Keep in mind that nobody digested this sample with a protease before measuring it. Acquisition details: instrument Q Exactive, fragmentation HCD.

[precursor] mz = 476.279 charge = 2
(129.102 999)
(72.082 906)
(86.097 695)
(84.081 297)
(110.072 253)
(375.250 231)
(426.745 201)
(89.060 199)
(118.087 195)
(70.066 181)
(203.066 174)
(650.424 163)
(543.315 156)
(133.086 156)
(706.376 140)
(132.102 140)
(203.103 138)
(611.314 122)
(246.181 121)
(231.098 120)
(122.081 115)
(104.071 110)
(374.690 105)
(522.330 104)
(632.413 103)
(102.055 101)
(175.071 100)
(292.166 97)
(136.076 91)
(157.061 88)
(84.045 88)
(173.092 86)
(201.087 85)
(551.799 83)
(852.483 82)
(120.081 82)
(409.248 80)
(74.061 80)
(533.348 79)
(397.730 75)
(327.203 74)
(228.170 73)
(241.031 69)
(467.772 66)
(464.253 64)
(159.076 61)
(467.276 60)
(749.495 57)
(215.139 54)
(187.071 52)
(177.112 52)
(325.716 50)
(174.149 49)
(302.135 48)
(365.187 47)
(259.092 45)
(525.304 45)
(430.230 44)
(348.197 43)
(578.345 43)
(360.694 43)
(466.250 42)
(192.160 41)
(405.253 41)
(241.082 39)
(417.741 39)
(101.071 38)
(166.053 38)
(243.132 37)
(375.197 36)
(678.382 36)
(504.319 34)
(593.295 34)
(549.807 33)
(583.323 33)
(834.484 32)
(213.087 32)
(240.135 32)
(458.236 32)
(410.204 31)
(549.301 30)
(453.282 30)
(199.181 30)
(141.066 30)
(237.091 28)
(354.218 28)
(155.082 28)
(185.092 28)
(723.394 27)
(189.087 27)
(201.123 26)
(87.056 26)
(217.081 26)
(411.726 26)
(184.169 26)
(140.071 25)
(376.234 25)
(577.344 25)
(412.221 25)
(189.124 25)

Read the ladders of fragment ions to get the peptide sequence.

Precursor m/z 476.279 at 2+ works out to 950.543 Da neutral mass.

Take water plus a proton (19.018) as the start and read the y series from the C-terminus:
y1 118.087: +99.069 = V
y2 246.181: +128.094 = K
y3 409.248: +163.067 = Y
y4 522.330: +113.082 = L/I
y5 650.424: +128.094 = K
y6 749.495: +99.071 = V
Step from the last y ion to MH+: 202.06 = maybe D + S; order not shown

b ions, from the N-terminus, starting at a proton (1.007):
b2 203.066: +202.059 = maybe A + M, or C + V, or D + S; order not shown
b3 302.135: +99.069 = V
b4 430.230: +128.095 = K
b5 543.315: +113.085 = L/I
b6 706.376: +163.061 = Y
Last b -> MH+ - H2O (whole peptide): 227.16 = maybe K + V; order not shown

Partial sequence: [202.059 Da]VKLYKV. Any L could be I.

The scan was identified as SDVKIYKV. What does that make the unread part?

202.059: SD, 202.059 by calculation
The whole peptide comes to 950.544 Da, against 950.543 measured.

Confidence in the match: near certain
Fragment ions: {"y1 +V": 118.087, "y2 +K": 246.181, "y3 +Y": 409.248, "y4 +I": 522.330, "y5 +K": 650.424, "y5^2": 325.716, "y6 +V": 749.495, "y6^2": 375.250, "b2 +SD": 203.066, "b3 +V": 302.135, "b4 +K": 430.230, "b5 +I": 543.315, "b6 +Y": 706.376, "b7^2 +K": 417.741, "y2-H2O": 228.170, "y4-H2O": 504.319, "b4-H2O": 412.221, "b5-H2O": 525.304, "a2": 175.071, "a6": 678.382, "parent-H2O^2": 467.276, "internal KIY": 405.253, "internal KIYK": 533.348, "immonium V": 72.082, "immonium K-NH3": 84.081, "immonium L/I": 86.097, "immonium Y": 136.076}